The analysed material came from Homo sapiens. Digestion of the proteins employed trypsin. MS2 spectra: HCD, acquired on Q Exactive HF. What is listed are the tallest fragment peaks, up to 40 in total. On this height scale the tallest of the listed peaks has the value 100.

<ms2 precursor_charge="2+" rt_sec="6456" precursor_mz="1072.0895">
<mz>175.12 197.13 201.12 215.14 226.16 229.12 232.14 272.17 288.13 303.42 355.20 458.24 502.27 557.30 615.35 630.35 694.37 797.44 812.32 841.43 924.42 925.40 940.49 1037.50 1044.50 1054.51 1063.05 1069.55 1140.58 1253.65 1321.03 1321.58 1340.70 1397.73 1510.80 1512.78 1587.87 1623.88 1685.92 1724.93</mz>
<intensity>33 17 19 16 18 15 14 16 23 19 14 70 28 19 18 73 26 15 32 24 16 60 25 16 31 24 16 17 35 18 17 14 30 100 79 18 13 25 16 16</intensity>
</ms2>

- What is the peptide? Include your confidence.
  FSALTILGSIAEVFHVPEGR
Posterior probability: 99%

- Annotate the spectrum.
  - y1, 175.12
- int. VP, 197.13
- int. SI, 201.12
- int. LT, 215.14
- int. EV, 229.12
- y2, 232.14
- b3-H2O, 288.13
- y4, 458.24
- b5-H2O, 502.27
- y5, 557.30
- b6-H2O, 615.35
- y6, 694.37
- y7, 841.43
- y8, 940.49
- y9, 1069.55
- y10, 1140.58
- y11, 1253.65
- y12, 1340.70
- y13, 1397.73
- y14, 1510.80
- y15, 1623.88
- b16, 1685.92
- y16, 1724.93

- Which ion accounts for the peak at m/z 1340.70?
  The identity of the m/z 1340.70 peak is y12: the last 12 residues (SIAEVFHVPEGR), charge 1+.